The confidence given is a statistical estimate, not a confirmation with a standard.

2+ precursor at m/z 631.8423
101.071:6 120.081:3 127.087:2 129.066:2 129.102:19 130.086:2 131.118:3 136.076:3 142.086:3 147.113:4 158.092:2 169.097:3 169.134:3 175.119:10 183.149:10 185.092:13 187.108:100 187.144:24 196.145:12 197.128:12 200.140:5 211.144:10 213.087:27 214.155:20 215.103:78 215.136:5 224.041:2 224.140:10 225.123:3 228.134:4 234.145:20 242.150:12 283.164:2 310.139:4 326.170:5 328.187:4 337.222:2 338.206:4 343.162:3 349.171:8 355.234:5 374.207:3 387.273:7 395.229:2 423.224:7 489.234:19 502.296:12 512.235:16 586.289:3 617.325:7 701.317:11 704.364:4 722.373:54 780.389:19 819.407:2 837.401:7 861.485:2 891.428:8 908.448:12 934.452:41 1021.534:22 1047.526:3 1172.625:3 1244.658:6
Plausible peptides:
#1 QLLQYDDVLR (0.99)
Mods: none
Calculated monoisotopic mass: 1261.6667 Da
Precursor error: +2.7 ppm
Explained intensity: 23%
Bonds covered: 7 of 9
Species: Bacillus subtilis
Order not fixed by the main ion series: Q1-L2, V8-L9
Assigned peaks:
- 101.071: a1
- 136.076: imm. Y
- 158.092: y1-NH3
- 175.119: y1
- 214.155: a2
- 224.140: b2-H2O
- 225.123: b2-NH3
- 242.150: b2
- 328.187: internal-DVL
- 337.222: b3-H2O
- 338.206: b3-NH3
- 355.234: b3
- 387.273: y3
- 502.296: y4
- 617.325: y5
- 780.389: y6
- 891.428: y7-NH3
- 908.448: y7
- 1021.534: y8

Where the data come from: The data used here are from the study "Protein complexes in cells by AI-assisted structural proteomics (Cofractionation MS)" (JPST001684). Source species: Bacillus subtilis subsp. subtilis str. 168. The enzyme used for digestion was trypsin. Measurements were performed with Q Exactive as the instrument.